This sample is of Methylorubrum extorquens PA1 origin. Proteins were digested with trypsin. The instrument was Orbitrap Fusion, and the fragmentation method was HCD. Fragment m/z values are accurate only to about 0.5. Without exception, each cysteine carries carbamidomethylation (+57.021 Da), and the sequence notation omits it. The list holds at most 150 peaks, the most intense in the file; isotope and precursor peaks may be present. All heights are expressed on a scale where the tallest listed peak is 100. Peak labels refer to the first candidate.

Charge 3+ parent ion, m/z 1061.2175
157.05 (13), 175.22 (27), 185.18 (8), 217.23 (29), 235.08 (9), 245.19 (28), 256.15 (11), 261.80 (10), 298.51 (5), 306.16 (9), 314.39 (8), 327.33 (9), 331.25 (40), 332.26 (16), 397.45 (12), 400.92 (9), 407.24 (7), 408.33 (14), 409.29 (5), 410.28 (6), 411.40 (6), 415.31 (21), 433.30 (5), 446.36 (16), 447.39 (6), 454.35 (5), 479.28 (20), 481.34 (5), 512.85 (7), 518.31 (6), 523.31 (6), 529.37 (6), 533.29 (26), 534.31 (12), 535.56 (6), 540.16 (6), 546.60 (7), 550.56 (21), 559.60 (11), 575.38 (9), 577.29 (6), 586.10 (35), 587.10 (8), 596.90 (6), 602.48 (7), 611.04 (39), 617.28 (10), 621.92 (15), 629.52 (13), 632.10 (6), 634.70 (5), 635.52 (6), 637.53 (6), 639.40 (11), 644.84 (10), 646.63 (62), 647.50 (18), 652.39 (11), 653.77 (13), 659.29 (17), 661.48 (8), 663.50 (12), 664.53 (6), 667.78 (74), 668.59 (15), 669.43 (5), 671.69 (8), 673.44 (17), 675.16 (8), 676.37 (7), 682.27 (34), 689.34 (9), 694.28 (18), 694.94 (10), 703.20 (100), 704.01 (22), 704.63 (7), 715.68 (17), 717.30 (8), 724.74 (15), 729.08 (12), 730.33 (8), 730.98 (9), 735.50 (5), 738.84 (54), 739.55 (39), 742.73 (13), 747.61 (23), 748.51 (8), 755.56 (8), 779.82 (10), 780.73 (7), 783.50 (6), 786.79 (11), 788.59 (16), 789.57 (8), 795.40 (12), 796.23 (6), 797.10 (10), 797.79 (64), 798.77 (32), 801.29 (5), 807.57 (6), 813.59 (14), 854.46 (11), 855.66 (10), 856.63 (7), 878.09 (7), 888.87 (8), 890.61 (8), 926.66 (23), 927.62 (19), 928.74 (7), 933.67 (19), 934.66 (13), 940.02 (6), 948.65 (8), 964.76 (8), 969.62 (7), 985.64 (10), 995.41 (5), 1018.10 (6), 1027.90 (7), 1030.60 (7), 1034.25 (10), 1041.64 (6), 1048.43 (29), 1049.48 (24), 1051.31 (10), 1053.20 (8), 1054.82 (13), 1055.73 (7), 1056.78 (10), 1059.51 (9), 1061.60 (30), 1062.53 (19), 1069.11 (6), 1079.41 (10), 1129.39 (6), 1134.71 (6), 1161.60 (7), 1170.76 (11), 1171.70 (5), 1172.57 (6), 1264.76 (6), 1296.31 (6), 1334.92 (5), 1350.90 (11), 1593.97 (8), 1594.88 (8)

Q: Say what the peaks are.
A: y1 (175.22); y3 (331.25); y4 (446.36); y5 (533.29); y6 (646.63); y7 (747.61); y8 (933.67); y9 (1048.43); y10 (1161.60); y11²⁺ (632.10); y14 (1593.97); y14²⁺ (797.79); b2 (185.18); b4 (327.33); b8 (813.59); b9 (926.66); b11 (1170.76); b11²⁺ (586.10); b12²⁺ (667.78); b13²⁺ (703.20); b14²⁺ (738.84); y3-NH3 (314.39); y9-H2O (1030.60); b5-H2O (410.28); b7-H2O (639.40); b3 or y2-H2O (256.15); y6-NH3 or a7 (629.52); b15²⁺ or b8-H2O (795.40); y4 M+1 (447.39); y5 M+1 (534.31); y6 M+1 (647.50); y7 M+1 (748.51); y8 M+1 (934.66); y9 M+1 (1049.48); b11 M+1 (1171.70); y14 M+1 (1594.88)

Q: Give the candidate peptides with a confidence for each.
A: ALAATDNRIPFYAALPFSTIDWTLSDGVR (0.99)

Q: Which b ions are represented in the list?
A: b2, b4, b8, b9, b11, b12, b13 and b14.

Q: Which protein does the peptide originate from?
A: Methylthioribose-1-phosphate isomerase (mtnA, B7KZ66), residues 260 to 288.

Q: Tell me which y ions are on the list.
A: y1, y3, y4, y5, y6, y7, y8, y9, y10, y11 and y14.